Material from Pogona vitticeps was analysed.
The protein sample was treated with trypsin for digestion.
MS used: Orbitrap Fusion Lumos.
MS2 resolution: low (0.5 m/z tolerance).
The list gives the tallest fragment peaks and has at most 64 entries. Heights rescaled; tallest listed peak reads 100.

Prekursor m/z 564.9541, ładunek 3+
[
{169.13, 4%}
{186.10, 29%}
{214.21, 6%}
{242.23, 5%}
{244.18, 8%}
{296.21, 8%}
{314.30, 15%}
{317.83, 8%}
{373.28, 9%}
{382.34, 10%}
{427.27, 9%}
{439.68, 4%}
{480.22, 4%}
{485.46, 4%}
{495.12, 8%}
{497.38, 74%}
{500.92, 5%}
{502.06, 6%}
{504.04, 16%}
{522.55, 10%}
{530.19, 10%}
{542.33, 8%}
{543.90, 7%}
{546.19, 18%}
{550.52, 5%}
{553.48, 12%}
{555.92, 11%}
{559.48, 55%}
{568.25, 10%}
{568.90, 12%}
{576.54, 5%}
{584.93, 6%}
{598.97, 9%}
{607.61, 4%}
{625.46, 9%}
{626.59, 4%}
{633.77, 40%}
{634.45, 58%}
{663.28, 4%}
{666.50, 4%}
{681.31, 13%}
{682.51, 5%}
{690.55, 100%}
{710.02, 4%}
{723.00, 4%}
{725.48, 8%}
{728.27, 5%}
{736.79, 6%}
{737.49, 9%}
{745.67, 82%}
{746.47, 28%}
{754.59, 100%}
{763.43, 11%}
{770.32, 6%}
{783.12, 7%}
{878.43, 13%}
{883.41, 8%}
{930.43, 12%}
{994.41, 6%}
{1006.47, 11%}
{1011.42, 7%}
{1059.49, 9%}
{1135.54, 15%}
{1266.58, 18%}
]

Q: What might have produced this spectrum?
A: GKQIMEQDEHPRPK
Conf.: very strong, 99%
Runners-up: none in contention

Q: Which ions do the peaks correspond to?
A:
mz,ion
244.18,y_2
497.38,y_4
634.45,y_5
317.83,y_5^2
763.43,y_6
878.43,y_7
439.68,y_7^2
1006.47,y_8
504.04,y_8^2
1135.54,y_9
568.25,y_9^2
1266.58,y_10
633.77,y_10^2
690.55,y_11^2
754.59,y_12^2
546.19,y_13^3
186.10,b_2
314.30,b_3
427.27,b_4
214.21,b_4^2
930.43,b_8
1059.49,b_9
530.19,b_9^2
598.97,b_10^2
725.48,b_12^2
480.22,y_4-NH3
681.31,y_11-H2O^2
169.13,b_2-NH3
296.21,b_3-H2O
382.34,y_6^2 or y_3-H2O

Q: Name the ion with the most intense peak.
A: It is y_11^2 at m/z 690.55: the last 11 residues (IMEQDEHPRPK), charge 2+.

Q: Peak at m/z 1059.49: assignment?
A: The signal at m/z 1059.49 corresponds to b_9, namely the first 9 residues (GKQIMEQDE), charge 1+.